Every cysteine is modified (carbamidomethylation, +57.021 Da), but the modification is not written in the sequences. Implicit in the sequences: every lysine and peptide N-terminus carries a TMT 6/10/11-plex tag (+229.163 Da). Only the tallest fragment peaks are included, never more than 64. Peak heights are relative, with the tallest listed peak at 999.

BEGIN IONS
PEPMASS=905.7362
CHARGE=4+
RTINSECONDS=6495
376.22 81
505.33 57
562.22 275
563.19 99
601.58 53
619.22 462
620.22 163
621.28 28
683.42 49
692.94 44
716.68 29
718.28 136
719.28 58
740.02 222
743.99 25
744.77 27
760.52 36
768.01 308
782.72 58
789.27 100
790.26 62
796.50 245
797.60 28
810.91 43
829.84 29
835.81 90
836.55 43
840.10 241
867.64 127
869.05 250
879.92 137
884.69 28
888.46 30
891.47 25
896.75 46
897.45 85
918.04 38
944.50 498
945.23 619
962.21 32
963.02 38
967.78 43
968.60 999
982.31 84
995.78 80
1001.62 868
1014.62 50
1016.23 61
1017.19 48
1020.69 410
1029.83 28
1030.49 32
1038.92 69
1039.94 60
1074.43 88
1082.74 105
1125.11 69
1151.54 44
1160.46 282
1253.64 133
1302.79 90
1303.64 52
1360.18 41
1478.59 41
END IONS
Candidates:
1. KMQDQDEDATLTQLATAWVNLAVGGEK	99%
Chemical formula: C149[13C]12H262N37[15N]3O51S; Mass error: -0.4 ppm; Intensity explained: 31%; Bond coverage: 12 of 26; From protein: Coatomer subunit epsilon (Cope, O89079); Organism: Mus musculus; Neutral mass: 3618.916 Da
Labelled peaks: 376.22: y(1) +K, 505.33: y(2) +E, 562.22: y(3) +G, 619.22: y(4) +G, 718.28: y(5) +V, 789.27: y(6) +A, 944.50: y(16)(2+), 810.91: b(10)(2+), 867.64: b(11)(2+) +L, 982.31: b(13)(2+) +TQ, 1074.43: b(15)(2+) +LA, 1160.46: b(17)(2+) +TA, 1302.79: b(19)(2+) +WV, 563.19: y(3) M+1, 620.22: y(4) M+1, 719.28: y(5) M+1, 790.26: y(6) M+1

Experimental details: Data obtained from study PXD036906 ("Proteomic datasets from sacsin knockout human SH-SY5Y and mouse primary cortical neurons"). The sample derives from Mus musculus. Cleavage enzyme: trypsin. The peptide ions were fragmented by CID. Fragments were measured at unit resolution, so match them within 0.5 m/z.